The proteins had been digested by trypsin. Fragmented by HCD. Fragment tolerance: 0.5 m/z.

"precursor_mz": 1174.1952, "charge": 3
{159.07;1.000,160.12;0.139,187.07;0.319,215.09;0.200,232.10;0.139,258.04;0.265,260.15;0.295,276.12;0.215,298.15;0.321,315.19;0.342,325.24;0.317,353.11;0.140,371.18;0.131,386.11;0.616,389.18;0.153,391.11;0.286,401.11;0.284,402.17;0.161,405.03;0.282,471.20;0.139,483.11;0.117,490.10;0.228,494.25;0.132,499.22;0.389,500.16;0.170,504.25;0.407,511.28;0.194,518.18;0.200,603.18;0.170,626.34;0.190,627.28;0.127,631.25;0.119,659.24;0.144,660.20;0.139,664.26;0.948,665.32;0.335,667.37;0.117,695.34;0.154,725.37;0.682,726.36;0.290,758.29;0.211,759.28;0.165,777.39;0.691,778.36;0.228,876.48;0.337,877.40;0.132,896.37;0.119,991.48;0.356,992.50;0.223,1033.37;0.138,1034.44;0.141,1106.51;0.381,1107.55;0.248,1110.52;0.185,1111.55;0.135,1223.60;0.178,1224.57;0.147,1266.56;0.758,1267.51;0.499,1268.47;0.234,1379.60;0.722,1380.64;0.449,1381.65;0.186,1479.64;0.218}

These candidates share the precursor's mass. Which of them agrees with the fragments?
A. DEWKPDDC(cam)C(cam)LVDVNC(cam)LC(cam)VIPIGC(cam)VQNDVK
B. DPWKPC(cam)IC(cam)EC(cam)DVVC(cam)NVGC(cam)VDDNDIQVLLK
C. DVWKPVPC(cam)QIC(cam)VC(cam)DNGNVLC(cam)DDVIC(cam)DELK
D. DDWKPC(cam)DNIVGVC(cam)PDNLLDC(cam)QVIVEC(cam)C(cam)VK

Choice C (DVWKPVPC(cam)QIC(cam)VC(cam)DNGNVLC(cam)DDVIC(cam)DELK).

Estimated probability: 0.99
Labelled peaks:
ion	m/z
immonium W	159.07
y5	664.26
y10	1266.56
y11	1379.60
y6	777.39
b6	725.37
y10 isotope	1267.51
y11 isotope	1380.64
y4	504.25
y9	1106.51
y8	991.48
y7	876.48
y5 isotope	665.32
a2	187.07
y2	260.15
b6 isotope	726.36
b3	401.11
y9 isotope	1107.55
y6 isotope	778.36
y8 isotope	992.50
b2	215.09
b4-H2O	511.28
b5	626.34
b9	1110.52
b10	1223.60
y3	389.18
b10 isotope	1224.57
b9 isotope	1111.55
y7 isotope	877.40
y3-H2O	371.18